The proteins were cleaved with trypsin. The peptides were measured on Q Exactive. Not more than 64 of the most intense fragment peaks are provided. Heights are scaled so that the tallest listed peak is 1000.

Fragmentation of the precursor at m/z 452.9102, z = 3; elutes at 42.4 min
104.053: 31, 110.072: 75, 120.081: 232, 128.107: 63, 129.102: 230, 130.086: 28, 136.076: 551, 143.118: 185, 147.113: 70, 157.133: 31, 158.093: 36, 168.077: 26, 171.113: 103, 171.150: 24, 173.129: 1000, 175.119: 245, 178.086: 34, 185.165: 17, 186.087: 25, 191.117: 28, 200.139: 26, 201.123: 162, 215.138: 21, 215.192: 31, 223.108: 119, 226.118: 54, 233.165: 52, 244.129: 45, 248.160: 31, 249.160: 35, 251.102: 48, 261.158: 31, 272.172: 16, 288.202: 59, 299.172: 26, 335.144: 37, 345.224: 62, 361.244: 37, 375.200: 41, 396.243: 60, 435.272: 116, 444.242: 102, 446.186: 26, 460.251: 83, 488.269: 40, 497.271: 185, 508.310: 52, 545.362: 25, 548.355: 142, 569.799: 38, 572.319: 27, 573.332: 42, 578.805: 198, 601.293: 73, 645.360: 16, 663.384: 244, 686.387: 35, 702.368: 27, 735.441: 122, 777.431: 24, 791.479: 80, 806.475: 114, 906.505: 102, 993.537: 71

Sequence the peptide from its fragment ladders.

Precursor m/z 452.9102 at 3+ works out to 1355.709 Da neutral mass.

From a start of water plus a proton (19.018), the y ions read from the C-terminal end:
y1 175.119: +156.101 = R
y2 288.202: +113.083 = L/I
y3 435.272: +147.070 = F
y4 548.355: +113.083 = L/I
y5 663.384: +115.029 = D
y6 791.479: +128.095 = K
y7 906.505: +115.026 = D
y8 993.537: +87.032 = S
What remains between the final y ion and the whole peptide (MH+)? 363.18 = a gap (residues unknown)

From these steps alone: (363.18 Da)SDKDLFLR. L is written for L/I.

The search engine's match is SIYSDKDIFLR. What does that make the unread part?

SIY weighs 363.179, for the gap of 363.18.
The peptide's calculated mass is 1355.709 Da.

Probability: 99%
Explained peaks: 175.119 y1; 288.202 y2; 435.272 y3; 548.355 y4; 663.384 y5; 791.479 y6; 396.243 y6²⁺; 906.505 y7; 993.537 y8; 497.271 y8²⁺; 578.805 y9²⁺; 201.123 b2; 158.093 y1-NH3; 488.269 y8-H2O²⁺; 569.799 y9-H2O²⁺; 173.129 a2; 223.108 int(YS-CO); 233.165 int(IF-CO); 244.129 int(DK); 251.102 int(YS); 261.158 int(IF); 446.186 int(SDKD); 120.081 imm(F); 136.076 imm(Y)